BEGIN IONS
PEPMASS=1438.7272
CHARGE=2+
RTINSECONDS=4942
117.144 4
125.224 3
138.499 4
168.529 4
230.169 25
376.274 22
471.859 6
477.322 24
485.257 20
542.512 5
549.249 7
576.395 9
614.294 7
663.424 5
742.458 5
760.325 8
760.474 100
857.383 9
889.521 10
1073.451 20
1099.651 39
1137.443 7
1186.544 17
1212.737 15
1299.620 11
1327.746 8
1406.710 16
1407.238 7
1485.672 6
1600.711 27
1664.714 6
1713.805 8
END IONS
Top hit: [TMT6plex]-M[Oxidation]GDEGGESELLGEDLPLEPSVTK[TMT6plex] (0.99)
Mods: a TMT 6/10/11-plex tag on the N-terminus, oxidation on M1 and a TMT 6/10/11-plex tag on K23; Molecular formula: C117[13C]8H204N26[15N]2O46S; Monoisotopic mass: 2875.4414 Da; Error: -0.6 ppm; Explained intensity: 86%; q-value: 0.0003; Stretches of unproven order: M1-D3, E4-E9, L10-E13, P16-L17
Ion assignments:
  760.474 y5
  1099.651 y8
  1600.711 b14-CH4SO
  230.169 tag ion
  477.322 y2
  376.274 y1
  1073.451 b9-CH4SO
  485.257 b3-CH4SO
  1186.544 b10-CH4SO
  1212.737 y9
  1299.620 b11-CH4SO
  889.521 y6
  857.383 b7-CH4SO
  576.395 y3
  1713.805 b15-CH4SO
  1327.746 y10
  1137.443 b9
  614.294 b4-CH4SO
  549.249 b3
  1664.714 b14
  663.424 y4
  742.458 y5-H2O

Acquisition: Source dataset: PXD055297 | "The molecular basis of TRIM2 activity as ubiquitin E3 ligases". Species listed for the study: Homo sapiens and Mus musculus. Sample details: method: TMT isobaric labelling, high pH reversed-phase fractionation, nanoLC-MS/MS DDA; fraction: fraction 7. Cleaved with trypsin. The data were collected using HCD fragmentation.